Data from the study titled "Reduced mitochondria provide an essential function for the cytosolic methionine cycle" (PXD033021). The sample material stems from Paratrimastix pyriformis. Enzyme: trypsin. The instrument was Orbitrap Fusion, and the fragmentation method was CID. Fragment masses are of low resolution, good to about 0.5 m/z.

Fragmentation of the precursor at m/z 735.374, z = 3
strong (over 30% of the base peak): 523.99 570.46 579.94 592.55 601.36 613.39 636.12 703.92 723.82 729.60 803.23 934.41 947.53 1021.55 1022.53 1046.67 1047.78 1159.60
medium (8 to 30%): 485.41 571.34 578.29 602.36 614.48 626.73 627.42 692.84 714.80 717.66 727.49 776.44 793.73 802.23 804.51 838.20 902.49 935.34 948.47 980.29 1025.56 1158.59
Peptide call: [+229.1629]-LAAQYGNVHSMSDAQVGAR (99%)
Mods: a TMT 6/10/11-plex tag on the N-terminus
Explained intensity: 61%
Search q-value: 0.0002
Precursor neutral mass: 2203.100 Da
Labelled peaks: b9++ at 592.55 | y10+ at 1021.55 | y11++ at 579.94 | b10++ at 636.12 | y10+ 13C at 1022.53 | p-H2O+++ at 729.60 | b8+ at 1046.67 | y6+ at 601.36 | b7+ at 947.53 | b4+ at 613.39 | y9+ at 934.41 | b13++ at 802.23 | y11+ at 1158.59 | b7+ 13C at 948.47 | b4+ 13C at 614.48 | y6+ 13C at 602.36 | y14++ at 714.80 | b11-NH3++ or b11-H2O++ at 692.84 | b14++ at 838.20 | b5+ at 776.44 | b17++ at 980.29 | b3+ at 485.41